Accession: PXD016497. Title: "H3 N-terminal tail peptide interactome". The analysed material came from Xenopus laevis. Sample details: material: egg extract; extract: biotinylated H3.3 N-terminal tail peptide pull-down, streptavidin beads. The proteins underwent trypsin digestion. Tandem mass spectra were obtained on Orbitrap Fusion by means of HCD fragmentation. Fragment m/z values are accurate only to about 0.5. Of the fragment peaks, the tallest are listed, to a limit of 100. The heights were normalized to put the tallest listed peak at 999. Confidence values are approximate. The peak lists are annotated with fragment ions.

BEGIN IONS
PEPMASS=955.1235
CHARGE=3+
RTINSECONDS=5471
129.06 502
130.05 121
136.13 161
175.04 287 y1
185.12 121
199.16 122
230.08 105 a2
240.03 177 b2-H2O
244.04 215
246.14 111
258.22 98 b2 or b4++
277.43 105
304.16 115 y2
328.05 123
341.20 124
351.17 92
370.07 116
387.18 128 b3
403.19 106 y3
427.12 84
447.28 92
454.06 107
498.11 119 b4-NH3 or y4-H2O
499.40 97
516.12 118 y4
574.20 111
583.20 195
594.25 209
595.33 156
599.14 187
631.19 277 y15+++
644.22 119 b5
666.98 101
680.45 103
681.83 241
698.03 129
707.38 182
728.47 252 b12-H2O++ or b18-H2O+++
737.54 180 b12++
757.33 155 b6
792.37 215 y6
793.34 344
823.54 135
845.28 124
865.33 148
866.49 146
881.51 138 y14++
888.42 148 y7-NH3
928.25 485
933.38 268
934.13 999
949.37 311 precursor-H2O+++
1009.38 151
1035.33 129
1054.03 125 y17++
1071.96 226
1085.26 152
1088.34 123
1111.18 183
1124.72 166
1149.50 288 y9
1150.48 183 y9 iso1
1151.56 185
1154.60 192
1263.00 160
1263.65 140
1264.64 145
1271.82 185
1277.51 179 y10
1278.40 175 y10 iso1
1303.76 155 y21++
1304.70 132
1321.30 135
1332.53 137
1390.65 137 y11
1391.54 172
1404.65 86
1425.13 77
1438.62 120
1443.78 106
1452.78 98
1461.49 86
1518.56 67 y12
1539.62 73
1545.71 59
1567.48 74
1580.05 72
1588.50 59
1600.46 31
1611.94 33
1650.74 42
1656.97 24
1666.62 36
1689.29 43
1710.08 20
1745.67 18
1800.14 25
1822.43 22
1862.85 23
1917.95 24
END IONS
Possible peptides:
1. KEEQELSEEDKQLQDELEM[Oxidation]LVER, 99%
PTMs: oxidation on M19 | Molecular formula: C118H195N31O49S | Precursor mass error: +1.6 ppm | Intensity explained: 29% | Precursor neutral mass: 2862.349 Da